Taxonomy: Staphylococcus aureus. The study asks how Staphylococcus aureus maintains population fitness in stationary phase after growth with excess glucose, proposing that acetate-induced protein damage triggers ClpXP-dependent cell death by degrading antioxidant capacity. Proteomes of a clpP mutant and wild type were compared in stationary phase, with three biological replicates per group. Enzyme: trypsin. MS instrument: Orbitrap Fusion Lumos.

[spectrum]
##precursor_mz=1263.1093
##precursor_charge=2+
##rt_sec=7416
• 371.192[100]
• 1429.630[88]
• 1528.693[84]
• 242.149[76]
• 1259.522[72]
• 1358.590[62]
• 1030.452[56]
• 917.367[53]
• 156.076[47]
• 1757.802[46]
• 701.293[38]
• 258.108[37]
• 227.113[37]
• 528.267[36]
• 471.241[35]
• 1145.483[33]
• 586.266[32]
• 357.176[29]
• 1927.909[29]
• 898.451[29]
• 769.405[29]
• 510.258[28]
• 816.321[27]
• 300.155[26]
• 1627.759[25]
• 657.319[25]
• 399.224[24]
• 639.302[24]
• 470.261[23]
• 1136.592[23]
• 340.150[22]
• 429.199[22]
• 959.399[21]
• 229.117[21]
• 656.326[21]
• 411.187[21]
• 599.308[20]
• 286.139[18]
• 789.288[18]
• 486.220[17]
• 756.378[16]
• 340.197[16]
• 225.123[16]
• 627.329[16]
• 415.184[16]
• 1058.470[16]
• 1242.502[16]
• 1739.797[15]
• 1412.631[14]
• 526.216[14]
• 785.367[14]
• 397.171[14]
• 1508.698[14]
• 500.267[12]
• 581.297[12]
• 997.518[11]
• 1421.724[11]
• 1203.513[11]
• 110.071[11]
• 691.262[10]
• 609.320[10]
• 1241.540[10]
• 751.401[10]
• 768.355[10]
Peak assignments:
y1	156.08
y2	227.11
y3	340.20
y4	471.24
y5	586.27
y6	701.29
y7	816.32
y8	917.37
y9	1030.45
y10	1145.48
y11	1259.52
y12	1358.59
y13	1429.63
y14	1528.69
y15	1627.76
b2	242.15
b3	371.19
b4	470.26
b5	599.31
b6	656.33
b7	769.41
b8	898.45
b9	997.52
y11-NH3	1242.50
y16-NH3	1739.80
b2-NH3	225.12
b5-H2O	581.30
b6-NH3	639.30
b7-H2O	751.40
EV internal	229.12
QE internal	258.11
VEG internal	286.14
EGL internal	300.16
QEV internal	357.18
VEGL internal	399.22
EVEG internal	415.18
EGLE internal	429.20
QEVE internal	486.22
imm H	110.07
Sequences that fit:
  IQEVEGLEVVAVNDLTDDDMLAH: 99%
Modifications: none
Chemical formula: C107H173N27O41S
Precursor mass error: +1.5 ppm
Bonds covered: 21 of 22
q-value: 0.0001
Termini: one end was not made by the enzyme
Order taken from the database: I1-Q2